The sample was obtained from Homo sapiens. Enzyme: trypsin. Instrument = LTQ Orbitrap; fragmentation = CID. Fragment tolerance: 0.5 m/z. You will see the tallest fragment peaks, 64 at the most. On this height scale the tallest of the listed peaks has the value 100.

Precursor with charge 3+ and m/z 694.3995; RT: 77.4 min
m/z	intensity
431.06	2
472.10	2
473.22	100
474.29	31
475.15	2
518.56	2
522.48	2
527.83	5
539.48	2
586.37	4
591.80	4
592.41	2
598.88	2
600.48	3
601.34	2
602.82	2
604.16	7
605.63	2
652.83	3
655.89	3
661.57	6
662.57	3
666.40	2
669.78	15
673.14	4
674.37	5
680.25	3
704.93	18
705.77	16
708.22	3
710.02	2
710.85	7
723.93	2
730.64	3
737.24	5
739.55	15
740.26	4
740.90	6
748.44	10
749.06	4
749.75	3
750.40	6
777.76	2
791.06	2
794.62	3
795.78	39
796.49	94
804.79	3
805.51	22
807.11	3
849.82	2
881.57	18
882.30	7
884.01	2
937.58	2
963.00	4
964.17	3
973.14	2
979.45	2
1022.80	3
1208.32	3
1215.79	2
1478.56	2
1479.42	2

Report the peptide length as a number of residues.
Its length is 15 residues.

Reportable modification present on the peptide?
Yes, it bears a TMT 6/10/11-plex tag on the N-terminus and a TMT 6/10/11-plex tag on K15.

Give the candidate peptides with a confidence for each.
[TMT6plex]-QLEAPLPPMMASLPK[TMT6plex]
Probability: 0.98
Competing matches: none

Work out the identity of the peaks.
- 473.22: y2
- 474.29: y2 iso1
- 586.37: y3
- 600.48: b3
- 669.78: b10 2+
- 704.93: b11 2+
- 739.55: b12-H2O 2+
- 748.44: b12 2+
- 750.40: b5-H2O
- 795.78: b13-H2O 2+
- 881.57: b6

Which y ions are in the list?
y2 and y3.

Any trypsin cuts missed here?
It has none.

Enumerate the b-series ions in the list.
b3, b6, b10, b11 and b12.

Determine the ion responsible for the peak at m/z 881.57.
m/z 881.57 is due to b6, that is, the first 6 residues (QLEAPL), charge 1+.